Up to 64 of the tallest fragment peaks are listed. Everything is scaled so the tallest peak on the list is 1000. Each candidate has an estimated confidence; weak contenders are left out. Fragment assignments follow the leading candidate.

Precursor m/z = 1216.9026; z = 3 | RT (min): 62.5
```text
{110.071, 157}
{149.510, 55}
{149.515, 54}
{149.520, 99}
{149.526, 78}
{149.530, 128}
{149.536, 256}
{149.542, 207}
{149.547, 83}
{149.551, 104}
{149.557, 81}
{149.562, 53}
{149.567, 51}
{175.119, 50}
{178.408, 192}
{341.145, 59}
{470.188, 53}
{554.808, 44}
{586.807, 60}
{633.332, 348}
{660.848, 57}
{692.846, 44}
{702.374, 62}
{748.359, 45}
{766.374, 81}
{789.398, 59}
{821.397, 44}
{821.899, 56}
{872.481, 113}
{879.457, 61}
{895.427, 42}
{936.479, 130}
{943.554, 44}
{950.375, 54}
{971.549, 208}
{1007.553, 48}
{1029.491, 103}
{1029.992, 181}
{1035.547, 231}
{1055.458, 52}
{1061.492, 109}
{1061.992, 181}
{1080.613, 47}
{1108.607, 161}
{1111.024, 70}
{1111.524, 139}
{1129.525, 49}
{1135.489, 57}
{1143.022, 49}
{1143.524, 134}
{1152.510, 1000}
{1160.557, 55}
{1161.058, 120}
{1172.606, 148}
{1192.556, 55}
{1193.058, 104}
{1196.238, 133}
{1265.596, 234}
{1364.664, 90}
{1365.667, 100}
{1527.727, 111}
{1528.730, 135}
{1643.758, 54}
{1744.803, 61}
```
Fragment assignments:
175.12	y1 +R
633.33	y6
748.36	y7 +D
895.43	y8 +F
1055.46	y9 +C[Carbamidomethyl]
1152.51	y10 +P
1265.60	y11 +I
1364.66	y12 +V
1527.73	y13 +Y
766.37	b4
879.46	b5 +L
936.48	b6 +G
1035.55	b7 +V
1172.61	b8 +H
586.81	b8++
692.85	b10++ +PD
821.40	b12++ +QE
1061.49	b16++
1143.02	b17++ +Y
1192.56	b18++ +V
1135.49	y10-NH3
702.37	b4-CH4SO
872.48	b6-CH4SO
971.55	b7-CH4SO
1108.61	b8-CH4SO
1007.55	a7
341.15	int(PDQ)
470.19	int(PDQE)
110.07	imm(H)
821.90	b12++ M+1
1061.99	b16++ M+1
1193.06	b18++ M+1
1365.67	y12 M+1
1528.73	y13 M+1
Sequence: [TMTpro]-GM[Oxidation]QELGVHPDQETYTDYVIPC[Carbamidomethyl]FDSVNSAR, probability 99%
Modifications: a TMTpro tag on the N-terminus, oxidation on M2 and carbamidomethylation on C21
Formula: C151[13C]7H239N39[15N]2O54S2
Theoretical neutral mass: 3647.6833 Da
Matched intensity: 61%
Bonds covered: 16 of 28
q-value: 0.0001
Taxon: Homo sapiens
Order not fixed by the main ion series: G1-E4, P9-D10, Q11-E12, T13-D16, S24-A28

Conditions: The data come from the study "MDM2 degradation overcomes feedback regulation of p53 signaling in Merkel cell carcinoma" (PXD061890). The sample was taken from Homo sapiens. Digestion protease: trypsin. Acquisition details: instrument Orbitrap Fusion Lumos, fragmentation HCD.